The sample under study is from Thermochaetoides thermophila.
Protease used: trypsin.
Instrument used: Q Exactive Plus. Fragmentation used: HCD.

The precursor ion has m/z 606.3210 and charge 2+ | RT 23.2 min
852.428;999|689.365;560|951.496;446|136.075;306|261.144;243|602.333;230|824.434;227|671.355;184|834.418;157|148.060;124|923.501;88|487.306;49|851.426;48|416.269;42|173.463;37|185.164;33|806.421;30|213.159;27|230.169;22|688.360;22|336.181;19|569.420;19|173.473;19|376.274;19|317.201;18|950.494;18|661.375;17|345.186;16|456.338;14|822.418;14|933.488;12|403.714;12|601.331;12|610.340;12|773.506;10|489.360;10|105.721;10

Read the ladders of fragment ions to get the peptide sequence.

Since the precursor at m/z 606.3210 has charge 2+, its neutral mass is 1210.627 Da.

The b ions, taken from the N-terminus, build up from a proton (1.007):
b1 317.201: +316.194 = S with the terminal +229.16
b2 416.269: +99.068 = V
b3 487.306: +71.037 = A
b4 602.333: +115.027 = D
b5 689.365: +87.032 = S
b6 852.428: +163.063 = Y
b7 951.496: +99.068 = V
Difference between MH+ less water and the last b ion: 242.13 = a gap that may be E + L/I (this step gives no order)

The steps fix (+229.16)-SVADSYV<242.13>, where a mass stands for residues that they leave open.

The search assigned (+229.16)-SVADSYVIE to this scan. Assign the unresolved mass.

The gap of 242.13 is IE, calculated 242.127.
Whole peptide: calculated 1210.628 Da, measured 1210.627.

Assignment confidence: very strong
Peaks accounted for: 148.060 [y1]; 261.144 [y2]; 317.201 [b1]; 416.269 [b2]; 487.306 [b3]; 602.333 [b4]; 689.365 [b5]; 852.428 [b6]; 951.496 [b7]; 671.355 [b5-H2O]; 834.418 [b6-H2O]; 933.488 [b7-H2O]; 824.434 [a6]; 923.501 [a7]; 185.164 [VI-CO internal]; 213.159 [VI internal]; 136.075 [imm Y]; 230.169 [whole tag]